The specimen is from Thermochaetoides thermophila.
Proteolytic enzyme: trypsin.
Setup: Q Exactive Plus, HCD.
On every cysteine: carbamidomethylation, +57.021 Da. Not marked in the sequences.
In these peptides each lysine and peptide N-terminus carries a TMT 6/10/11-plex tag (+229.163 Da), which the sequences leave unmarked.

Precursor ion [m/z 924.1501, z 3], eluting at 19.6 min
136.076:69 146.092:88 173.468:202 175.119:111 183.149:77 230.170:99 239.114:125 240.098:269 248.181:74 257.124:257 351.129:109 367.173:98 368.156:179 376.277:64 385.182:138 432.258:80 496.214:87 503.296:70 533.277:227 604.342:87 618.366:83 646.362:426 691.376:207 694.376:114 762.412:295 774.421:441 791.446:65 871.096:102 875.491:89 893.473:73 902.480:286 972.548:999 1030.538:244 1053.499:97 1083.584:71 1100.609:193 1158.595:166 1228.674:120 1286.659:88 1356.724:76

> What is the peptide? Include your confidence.
DSTIQQQQQQQQQPIASTAGSIR
Posterior probability: 99%

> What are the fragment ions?
y1: 175.12
intact tag: 230.17
internal QQ: 257.12
internal QQQ: 385.18
y4: 432.26
y5: 503.30
b3: 533.28
y6: 604.34
a4: 618.37
b4: 646.36
y7: 691.38
y8: 762.41
b5: 774.42
y9: 875.49
b6: 902.48
y10: 972.55
b7: 1030.54
y11-NH3: 1083.58
y11: 1100.61
b8: 1158.60
y12: 1228.67
b9: 1286.66
y13: 1356.72

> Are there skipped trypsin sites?
Zero missed sites.

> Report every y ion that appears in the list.
y1, y4, y5, y6, y7, y8, y9, y10, y11, y12 and y13.

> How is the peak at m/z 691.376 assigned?
m/z 691.376 corresponds to y7, i.e. the last 7 residues (STAGSIR), charge 1+.

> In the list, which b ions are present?
b3, b4, b5, b6, b7, b8 and b9.